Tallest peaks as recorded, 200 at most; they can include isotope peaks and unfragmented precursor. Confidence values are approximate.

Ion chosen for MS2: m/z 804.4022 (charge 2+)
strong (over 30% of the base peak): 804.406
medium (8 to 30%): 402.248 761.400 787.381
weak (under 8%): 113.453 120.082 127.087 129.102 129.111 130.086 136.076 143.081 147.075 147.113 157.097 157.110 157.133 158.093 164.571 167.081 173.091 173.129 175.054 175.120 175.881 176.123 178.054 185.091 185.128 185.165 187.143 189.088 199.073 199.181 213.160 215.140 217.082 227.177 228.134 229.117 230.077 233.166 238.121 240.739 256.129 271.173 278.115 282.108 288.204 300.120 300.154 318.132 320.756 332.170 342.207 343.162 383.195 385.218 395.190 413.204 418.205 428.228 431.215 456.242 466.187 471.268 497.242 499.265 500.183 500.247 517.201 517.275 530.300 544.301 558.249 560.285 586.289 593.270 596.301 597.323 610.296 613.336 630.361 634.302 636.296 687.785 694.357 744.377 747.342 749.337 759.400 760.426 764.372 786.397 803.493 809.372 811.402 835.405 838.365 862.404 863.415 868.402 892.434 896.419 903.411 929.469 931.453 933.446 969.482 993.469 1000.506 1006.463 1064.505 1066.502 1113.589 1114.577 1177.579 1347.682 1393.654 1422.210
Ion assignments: 157.11: y1-18; 158.09: y1-17; 175.12: y1; 176.12: y1 13C; 189.09: a2; 199.07: b2-18; 217.08: b2; 238.12: APS-18 internal; 256.13: APS internal; 300.12: b3-18; 318.13: b3; 413.20: b4-18; 431.22: b4; 497.24: y9^2; 544.30: b5; 597.32: b6-18; 630.36: y6-64; 694.36: y6; 804.41: prec^2; 809.37: y7; 896.42: y8; 929.47: y9-64; 993.47: y9; 1000.51: y10-64; 1064.51: y10; 1113.59: y11-64; 1177.58: y11
Call: DTTLIAPSDGTLM(ox)TR (99%)
PTMs: oxidation on M13 | Elemental formula: C66H114N18O26S | Calculated monoisotopic mass: 1606.7872 Da | Mass error: +1.6 ppm | Intensity explained: 55% | Cleavages seen: 9 of 14 | Residues whose order the peaks leave open: D1-T2, G10-T14

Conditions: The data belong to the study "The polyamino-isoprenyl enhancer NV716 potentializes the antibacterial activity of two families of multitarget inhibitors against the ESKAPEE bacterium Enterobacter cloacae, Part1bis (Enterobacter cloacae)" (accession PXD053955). Derived from Enterobacter cloacae. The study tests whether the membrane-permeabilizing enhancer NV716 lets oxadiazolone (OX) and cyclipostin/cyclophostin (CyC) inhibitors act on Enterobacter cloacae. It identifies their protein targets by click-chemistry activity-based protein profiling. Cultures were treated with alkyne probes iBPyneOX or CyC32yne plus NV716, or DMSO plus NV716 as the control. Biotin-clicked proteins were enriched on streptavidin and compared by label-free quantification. Sample details: strain: ATCC 23355; material: cell lysate; extract: streptavidin enrichment of click-labelled proteins. Proteins were digested with trypsin. The experiment used Q Exactive Plus as its mass spectrometer. These are deconvoluted peaks, so an ion of higher charge, the precursor included, can appear at its 1+ m/z.